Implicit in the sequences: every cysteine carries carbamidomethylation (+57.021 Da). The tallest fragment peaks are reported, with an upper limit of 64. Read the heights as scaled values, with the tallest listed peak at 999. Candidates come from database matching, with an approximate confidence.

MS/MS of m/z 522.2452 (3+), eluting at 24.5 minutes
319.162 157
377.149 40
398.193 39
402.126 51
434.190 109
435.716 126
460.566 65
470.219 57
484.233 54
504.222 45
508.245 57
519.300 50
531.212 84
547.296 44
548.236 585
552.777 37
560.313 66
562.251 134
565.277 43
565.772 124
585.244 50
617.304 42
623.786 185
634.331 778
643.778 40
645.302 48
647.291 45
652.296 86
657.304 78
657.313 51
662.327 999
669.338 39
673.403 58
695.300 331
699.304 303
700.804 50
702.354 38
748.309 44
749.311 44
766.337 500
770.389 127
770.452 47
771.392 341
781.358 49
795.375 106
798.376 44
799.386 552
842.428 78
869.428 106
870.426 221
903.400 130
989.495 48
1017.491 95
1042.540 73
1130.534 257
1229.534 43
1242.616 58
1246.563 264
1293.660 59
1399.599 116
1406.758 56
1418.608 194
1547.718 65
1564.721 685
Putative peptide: DRYNLHAFNDGDK, 99%
Modified residues: none; Chemical formula: C67H97N21O23; Calculated mass: 1563.7066 Da; Matched intensity: 77%; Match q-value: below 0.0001; Protein: Probable beta-glucosidase G (EDS130_LOCUS3468, A0A813QZX2); Residues whose order the peaks leave open: D1-R2, N4-L5
Fragment annotation:
* 319.162 = y3
* 377.149 = int(FND)
* 402.126 = int(NDGD)
* 434.190 = y4
* 435.716 = b7++
* 470.219 = int(HAFN)
* 531.212 = y5-NH3
* 547.296 = int(RYNL)
* 548.236 = y5
* 565.772 = y10++
* 623.786 = b10++
* 634.331 = a5
* 643.778 = b11-NH3++
* 645.302 = b5-NH3
* 647.291 = y11++
* 652.296 = b11++
* 662.327 = b5
* 695.300 = y6
* 700.804 = b12-H2O++
* 749.311 = y7-NH3
* 766.337 = y7
* 771.392 = a6
* 799.386 = b6
* 842.428 = a7
* 870.426 = b7
* 903.400 = y8
* 989.495 = a8
* 1017.491 = b8
* 1130.534 = y10
* 1229.534 = b10-NH3
* 1246.563 = b10
* 1418.608 = b12
* 1564.721 = precursor
Likely interfering peptide: GTLDDRHPLSVGAAR [z=3] - y6 560.313, y7 673.403, y8 770.452, b7 795.375, y13 1406.758

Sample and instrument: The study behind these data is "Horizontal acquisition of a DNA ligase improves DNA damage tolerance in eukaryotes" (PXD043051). Derived from Adineta vaga. Experimental condition: material: whole animal soluble protein extract. enzyme=trypsin. The data come from timsTOF Pro.